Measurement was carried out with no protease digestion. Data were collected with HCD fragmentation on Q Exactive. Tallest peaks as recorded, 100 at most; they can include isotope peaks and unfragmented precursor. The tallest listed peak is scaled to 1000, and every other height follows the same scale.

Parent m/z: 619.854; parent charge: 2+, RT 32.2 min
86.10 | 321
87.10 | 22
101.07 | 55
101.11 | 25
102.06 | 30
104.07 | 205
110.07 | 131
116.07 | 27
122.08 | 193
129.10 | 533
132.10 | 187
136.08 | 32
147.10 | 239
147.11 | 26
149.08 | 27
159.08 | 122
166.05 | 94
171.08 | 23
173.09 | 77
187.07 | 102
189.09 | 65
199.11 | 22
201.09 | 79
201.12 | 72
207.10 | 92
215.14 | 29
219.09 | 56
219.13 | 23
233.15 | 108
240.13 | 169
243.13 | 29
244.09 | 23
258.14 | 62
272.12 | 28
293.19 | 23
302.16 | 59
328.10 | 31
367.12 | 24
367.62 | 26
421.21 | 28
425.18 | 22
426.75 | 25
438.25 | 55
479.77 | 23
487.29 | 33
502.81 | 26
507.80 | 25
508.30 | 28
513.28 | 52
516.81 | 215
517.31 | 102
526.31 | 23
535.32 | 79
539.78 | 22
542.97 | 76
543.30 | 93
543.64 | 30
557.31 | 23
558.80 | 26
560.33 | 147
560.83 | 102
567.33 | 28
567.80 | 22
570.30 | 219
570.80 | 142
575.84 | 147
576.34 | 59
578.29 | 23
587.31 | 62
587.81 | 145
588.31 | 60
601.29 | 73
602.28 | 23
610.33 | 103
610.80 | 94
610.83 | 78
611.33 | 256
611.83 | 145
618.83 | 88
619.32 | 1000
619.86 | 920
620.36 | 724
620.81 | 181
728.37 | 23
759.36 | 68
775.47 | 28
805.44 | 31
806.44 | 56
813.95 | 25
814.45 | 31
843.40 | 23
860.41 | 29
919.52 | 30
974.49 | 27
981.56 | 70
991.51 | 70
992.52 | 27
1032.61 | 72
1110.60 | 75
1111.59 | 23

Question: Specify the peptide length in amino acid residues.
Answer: The peptide has 10 residues.

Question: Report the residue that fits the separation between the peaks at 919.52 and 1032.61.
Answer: Measured gap 113.09 versus residue mass 113.08: a match to leucine or isoleucine (L/I).

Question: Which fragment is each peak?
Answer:
86.10  imm. L/I
87.10  imm. L/I isotope
101.11  a(1)+
102.06  y(1)-H2O+
136.08  imm. Y
189.09  y(2)-H2O+
207.10  y(2)+
240.13  b(2)-H2O+
258.14  b(2)+
421.21  b(3)+
507.80  b(8)-H2O++
508.30  b(8)-NH3++
516.81  b(8)++
517.31  b(8)++ isotope
560.33  b(9)++
560.83  b(9)++ isotope
611.33  p-NH3++
611.83  p-NH3++ isotope
806.44  b(6)+
919.52  b(7)+
981.56  y(8)+
1032.61  b(8)+
1110.60  y(9)+

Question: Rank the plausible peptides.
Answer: KEYKEKLLST
Probability correct: 0.99

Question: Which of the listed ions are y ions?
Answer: y2, y8 and y9.